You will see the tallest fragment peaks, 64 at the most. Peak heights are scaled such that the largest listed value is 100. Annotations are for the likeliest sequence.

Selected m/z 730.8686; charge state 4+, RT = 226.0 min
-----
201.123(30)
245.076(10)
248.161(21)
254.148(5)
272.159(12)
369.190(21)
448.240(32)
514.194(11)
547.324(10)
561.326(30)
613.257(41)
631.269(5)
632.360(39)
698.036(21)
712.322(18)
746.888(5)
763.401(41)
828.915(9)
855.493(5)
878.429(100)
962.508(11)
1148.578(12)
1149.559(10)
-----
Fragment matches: [(248.161, "y2 +TK"), (448.240, "y4 +AE"), (561.326, "y5 +L"), (632.360, "y6 +A"), (763.401, "y7 +M"), (878.429, "y8 +D"), (272.159, "b3 +GLT"), (254.148, "b3-H2O"), (746.888, "b16-H2O^2")]
Possible sequences:
1. GLTFGGNLAATAHDAIYVGNVDMALAETK (confidence 0.90)
Molecular formula: C128H202N34O42S
Monoisotopic mass: 2919.4437 Da
Intensity explained: 57%
Bond coverage: 7 of 28
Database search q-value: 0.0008
Protein: DUF945 domain-containing protein (PP_1230, Q88NH9)
Location: 220-248
Neutral mass: 2919.445 Da
Order not fixed by the main ion series: G1-T3, F4-V21, A26-E27, T28-K29

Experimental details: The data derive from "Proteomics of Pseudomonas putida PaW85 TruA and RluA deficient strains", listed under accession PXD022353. The sample derives from Pseudomonas putida KT2440. Recorded for this sample: strain: PaW85 (KT2440 isogenic); material: whole cells; genotype: rluA deletion; medium: M9 glucose + casamino acids; time: mid-log phase. Proteins were proteolysed with trypsin. Mass spectrometer: LTQ Orbitrap XL.